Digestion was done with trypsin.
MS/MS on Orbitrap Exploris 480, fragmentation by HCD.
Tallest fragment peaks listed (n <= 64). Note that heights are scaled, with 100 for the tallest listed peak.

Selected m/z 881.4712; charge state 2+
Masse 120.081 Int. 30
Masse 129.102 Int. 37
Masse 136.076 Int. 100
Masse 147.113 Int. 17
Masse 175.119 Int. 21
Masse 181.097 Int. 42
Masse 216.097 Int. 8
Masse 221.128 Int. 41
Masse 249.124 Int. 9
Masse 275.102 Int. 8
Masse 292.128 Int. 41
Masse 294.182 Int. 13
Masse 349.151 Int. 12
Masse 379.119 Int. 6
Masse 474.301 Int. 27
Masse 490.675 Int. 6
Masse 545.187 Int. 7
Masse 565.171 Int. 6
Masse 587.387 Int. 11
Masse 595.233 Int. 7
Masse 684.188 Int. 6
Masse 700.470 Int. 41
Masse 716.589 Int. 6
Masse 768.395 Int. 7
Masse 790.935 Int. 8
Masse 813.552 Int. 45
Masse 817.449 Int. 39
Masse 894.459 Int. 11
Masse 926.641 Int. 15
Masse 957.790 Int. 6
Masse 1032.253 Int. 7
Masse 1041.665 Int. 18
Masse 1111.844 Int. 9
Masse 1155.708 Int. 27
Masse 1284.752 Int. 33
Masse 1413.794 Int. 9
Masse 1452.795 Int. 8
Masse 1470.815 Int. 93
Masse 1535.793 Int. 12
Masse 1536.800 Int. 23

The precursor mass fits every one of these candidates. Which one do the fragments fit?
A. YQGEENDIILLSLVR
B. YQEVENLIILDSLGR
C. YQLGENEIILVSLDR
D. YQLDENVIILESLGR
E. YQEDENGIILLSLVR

A, which is YQGEENDIILLSLVR. Matched ions (b and y): 13 for A, 3 for B, 3 for C, 3 for D and 8 for E.

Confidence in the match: 0.99
Fragment matches: {"136.08": "Y immonium", "1470.82": "y13", "813.55": "y7", "292.13": "b2", "700.47": "y6", "1284.75": "y11", "1155.71": "y10", "474.30": "y4", "175.12": "y1", "1041.67": "y9", "926.64": "y8", "349.15": "b3", "587.39": "y5", "1413.79": "y12", "1452.80": "y13-H2O", "790.94": "y14-H2O 2+", "275.10": "b2-NH3"}